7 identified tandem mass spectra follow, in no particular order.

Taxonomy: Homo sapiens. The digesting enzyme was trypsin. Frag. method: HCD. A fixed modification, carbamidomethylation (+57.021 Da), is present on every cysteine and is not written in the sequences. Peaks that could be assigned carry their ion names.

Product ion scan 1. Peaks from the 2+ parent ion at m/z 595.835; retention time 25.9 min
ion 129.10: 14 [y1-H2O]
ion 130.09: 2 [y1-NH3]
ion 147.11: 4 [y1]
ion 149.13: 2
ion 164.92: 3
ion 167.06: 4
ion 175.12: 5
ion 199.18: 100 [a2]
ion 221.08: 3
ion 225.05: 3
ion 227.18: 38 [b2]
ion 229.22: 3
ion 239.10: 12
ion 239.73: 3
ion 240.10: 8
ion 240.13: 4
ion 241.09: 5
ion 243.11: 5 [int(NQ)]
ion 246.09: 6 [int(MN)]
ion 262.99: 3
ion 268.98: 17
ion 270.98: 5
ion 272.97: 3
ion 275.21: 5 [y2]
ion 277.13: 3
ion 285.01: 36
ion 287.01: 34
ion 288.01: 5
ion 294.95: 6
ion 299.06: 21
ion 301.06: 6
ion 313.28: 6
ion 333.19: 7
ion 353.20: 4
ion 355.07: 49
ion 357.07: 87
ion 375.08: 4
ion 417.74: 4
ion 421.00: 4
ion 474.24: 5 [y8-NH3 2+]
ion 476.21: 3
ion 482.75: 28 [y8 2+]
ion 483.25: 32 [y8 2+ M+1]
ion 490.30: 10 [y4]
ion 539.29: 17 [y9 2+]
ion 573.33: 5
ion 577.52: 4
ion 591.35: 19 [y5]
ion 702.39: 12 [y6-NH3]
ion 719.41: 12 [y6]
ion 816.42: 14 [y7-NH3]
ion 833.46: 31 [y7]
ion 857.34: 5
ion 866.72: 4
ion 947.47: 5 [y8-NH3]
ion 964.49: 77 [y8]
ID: LIMNQTSQKK [very high]

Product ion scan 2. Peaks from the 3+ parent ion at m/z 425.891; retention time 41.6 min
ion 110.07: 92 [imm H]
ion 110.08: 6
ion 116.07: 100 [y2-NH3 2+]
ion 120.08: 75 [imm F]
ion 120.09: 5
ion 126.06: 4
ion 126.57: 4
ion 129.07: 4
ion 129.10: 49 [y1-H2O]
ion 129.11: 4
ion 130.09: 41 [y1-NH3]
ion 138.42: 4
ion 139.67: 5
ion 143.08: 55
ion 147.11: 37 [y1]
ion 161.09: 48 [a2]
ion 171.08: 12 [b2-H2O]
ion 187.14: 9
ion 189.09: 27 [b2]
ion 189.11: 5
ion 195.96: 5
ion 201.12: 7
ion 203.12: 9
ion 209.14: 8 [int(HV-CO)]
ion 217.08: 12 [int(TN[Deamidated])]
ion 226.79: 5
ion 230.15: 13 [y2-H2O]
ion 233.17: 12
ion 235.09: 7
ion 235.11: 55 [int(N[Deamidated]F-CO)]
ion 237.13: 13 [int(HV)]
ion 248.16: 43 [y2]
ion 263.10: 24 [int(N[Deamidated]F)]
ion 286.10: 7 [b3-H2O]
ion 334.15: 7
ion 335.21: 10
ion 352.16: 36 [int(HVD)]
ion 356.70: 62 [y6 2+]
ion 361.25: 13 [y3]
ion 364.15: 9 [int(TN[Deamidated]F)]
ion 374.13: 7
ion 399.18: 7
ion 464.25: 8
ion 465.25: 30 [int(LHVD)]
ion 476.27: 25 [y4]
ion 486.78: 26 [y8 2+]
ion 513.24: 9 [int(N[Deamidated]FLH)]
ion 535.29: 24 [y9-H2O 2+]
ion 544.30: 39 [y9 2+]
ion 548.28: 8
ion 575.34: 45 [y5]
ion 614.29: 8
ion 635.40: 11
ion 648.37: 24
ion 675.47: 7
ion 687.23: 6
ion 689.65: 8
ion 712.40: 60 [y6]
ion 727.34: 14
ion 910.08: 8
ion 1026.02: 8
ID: STN[Deamidated]FLHVDITK [very high]

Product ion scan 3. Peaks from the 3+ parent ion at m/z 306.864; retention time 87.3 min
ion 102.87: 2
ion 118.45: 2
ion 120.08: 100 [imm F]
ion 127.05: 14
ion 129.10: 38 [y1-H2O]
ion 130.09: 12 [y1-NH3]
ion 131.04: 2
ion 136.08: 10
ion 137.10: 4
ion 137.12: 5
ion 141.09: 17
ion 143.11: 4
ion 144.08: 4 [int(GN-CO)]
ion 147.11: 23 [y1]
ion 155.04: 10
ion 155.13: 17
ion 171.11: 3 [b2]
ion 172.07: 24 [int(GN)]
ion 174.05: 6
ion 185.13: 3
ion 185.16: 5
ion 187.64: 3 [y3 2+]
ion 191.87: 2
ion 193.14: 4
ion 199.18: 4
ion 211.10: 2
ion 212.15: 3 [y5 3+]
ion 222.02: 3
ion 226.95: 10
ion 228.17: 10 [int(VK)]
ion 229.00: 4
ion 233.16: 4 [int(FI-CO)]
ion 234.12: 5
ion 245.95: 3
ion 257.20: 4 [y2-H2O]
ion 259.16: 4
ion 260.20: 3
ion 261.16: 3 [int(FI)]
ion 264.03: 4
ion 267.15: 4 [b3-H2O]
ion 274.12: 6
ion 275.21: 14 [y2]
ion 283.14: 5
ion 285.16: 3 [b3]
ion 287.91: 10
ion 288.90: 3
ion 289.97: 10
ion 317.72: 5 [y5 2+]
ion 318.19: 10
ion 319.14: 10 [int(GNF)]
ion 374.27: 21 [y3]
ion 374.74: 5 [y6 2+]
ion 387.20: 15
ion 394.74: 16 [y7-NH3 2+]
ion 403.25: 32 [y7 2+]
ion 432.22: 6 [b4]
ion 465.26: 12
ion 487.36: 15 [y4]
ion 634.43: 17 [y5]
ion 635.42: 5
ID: IGNFIVKK [very high]

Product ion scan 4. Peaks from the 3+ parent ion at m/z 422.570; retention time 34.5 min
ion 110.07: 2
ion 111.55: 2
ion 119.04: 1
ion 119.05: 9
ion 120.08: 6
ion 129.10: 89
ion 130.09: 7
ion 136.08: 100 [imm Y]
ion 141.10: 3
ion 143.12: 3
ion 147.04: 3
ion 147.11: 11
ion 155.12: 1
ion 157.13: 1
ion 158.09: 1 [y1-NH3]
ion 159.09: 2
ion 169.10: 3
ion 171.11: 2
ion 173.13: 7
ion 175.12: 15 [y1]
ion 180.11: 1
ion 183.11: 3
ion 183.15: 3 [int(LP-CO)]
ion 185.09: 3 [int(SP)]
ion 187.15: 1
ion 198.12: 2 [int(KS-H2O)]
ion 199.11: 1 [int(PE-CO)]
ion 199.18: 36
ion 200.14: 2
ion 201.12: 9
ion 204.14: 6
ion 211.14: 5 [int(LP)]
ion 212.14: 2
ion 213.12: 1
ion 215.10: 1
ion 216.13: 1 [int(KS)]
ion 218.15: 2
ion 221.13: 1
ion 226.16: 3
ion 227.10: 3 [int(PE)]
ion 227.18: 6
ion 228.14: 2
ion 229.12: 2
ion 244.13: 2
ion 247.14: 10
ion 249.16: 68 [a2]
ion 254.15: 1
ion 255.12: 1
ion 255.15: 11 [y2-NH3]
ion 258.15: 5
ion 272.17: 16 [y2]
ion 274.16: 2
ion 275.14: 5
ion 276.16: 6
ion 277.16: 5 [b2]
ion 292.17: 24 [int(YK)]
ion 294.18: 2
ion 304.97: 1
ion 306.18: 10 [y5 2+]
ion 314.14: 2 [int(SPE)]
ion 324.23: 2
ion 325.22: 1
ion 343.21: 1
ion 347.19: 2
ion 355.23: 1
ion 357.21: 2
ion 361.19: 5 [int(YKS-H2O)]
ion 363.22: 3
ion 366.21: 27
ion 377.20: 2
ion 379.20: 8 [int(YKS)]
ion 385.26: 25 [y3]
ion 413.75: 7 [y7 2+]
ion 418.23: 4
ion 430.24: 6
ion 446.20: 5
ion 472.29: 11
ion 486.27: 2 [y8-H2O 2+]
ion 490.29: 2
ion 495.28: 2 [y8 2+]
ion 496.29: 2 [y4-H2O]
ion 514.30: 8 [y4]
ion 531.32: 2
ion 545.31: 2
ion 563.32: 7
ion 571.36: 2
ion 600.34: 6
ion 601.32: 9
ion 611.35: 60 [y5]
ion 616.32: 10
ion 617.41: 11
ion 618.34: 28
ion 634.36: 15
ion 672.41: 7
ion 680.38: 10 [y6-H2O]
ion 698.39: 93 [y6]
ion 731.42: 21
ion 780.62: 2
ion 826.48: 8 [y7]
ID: YIYKSPELPR [very high]

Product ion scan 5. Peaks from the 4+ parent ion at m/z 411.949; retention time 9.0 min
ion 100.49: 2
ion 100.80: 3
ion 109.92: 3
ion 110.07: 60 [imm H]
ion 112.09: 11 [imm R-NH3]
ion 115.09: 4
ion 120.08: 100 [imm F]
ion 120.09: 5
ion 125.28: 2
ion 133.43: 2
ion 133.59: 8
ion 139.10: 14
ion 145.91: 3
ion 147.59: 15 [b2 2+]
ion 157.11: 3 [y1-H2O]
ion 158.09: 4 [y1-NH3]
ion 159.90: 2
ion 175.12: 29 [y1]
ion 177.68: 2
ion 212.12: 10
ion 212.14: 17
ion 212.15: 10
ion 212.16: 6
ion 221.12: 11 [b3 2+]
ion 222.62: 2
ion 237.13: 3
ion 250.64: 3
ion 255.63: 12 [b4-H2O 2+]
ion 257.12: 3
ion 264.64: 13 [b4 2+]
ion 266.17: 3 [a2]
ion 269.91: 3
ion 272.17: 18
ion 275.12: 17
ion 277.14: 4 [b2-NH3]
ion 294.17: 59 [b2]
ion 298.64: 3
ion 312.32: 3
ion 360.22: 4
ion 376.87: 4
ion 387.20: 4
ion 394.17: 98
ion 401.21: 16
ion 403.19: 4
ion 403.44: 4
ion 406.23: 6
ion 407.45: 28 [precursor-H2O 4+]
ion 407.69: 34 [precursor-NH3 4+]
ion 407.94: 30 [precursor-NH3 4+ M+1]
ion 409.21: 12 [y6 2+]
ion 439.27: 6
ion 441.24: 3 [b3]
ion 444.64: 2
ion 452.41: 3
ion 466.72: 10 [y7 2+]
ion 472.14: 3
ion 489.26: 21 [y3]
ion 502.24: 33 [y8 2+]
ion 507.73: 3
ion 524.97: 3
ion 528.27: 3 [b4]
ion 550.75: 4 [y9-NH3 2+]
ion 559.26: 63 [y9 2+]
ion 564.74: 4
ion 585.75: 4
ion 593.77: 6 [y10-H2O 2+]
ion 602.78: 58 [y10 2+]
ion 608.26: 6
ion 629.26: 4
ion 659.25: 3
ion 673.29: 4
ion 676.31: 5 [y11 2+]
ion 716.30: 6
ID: RHFSNADRGDWQR [very high]

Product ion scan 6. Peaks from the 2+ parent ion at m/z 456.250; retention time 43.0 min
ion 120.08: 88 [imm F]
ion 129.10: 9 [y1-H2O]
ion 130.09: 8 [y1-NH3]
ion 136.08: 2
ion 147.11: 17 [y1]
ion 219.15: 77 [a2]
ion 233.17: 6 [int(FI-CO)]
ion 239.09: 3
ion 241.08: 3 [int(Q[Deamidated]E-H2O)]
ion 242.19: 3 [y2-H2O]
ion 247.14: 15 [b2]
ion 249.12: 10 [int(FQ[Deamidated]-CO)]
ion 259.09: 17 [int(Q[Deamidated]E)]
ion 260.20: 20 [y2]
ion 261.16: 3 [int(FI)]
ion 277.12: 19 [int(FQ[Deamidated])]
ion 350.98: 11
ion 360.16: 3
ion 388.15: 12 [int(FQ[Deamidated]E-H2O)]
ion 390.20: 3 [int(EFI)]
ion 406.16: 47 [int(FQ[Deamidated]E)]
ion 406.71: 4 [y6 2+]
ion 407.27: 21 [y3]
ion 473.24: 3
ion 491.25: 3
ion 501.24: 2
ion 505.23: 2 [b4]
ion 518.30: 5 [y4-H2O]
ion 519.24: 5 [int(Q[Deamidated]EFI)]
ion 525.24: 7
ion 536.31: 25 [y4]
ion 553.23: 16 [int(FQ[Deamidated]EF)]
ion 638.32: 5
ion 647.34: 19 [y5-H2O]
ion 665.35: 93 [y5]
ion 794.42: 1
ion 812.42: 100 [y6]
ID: VFQ[Deamidated]EFIK [very high]

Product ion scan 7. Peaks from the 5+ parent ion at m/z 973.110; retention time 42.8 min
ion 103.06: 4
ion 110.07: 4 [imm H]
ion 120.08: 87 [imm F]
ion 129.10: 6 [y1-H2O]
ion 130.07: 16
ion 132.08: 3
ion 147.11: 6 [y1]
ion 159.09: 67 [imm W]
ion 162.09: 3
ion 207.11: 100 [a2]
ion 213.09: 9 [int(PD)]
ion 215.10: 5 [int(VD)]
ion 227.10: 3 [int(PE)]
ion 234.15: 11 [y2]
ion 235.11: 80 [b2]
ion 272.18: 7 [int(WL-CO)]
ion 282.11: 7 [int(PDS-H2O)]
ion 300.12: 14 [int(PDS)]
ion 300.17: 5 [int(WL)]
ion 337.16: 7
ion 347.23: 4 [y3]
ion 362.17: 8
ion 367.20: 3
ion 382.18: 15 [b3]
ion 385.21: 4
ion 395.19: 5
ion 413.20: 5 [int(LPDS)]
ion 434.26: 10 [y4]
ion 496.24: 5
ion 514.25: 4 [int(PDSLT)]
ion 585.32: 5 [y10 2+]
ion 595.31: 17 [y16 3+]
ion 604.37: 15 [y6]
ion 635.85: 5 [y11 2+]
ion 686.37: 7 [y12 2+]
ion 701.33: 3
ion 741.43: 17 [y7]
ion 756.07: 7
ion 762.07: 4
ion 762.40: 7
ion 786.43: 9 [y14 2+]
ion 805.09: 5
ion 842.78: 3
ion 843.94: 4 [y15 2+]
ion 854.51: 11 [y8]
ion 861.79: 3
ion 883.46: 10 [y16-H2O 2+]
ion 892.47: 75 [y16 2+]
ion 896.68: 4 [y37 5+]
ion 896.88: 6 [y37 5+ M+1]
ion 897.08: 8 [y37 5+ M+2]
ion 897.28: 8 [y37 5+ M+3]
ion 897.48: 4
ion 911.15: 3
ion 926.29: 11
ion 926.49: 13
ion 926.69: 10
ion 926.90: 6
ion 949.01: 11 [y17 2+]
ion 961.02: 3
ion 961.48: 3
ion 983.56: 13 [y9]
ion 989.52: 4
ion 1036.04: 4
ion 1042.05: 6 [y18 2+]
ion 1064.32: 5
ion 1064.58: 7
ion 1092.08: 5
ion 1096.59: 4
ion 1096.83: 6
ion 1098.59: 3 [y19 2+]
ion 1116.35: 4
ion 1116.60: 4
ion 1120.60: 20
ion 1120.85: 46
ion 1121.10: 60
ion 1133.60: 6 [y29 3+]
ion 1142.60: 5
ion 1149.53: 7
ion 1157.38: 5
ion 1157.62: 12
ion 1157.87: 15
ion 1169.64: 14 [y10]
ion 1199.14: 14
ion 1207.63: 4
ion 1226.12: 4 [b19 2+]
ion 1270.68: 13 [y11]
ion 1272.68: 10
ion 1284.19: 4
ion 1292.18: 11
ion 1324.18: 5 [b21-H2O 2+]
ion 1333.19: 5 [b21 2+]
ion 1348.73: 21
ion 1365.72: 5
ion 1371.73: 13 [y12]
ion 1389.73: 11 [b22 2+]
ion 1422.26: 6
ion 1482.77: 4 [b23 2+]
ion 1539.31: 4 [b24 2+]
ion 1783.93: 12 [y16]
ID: SFFPENWLWRVETVDRFQILTLWLPDSLTTWEIHGLSLSK picked at isotope +1 [high]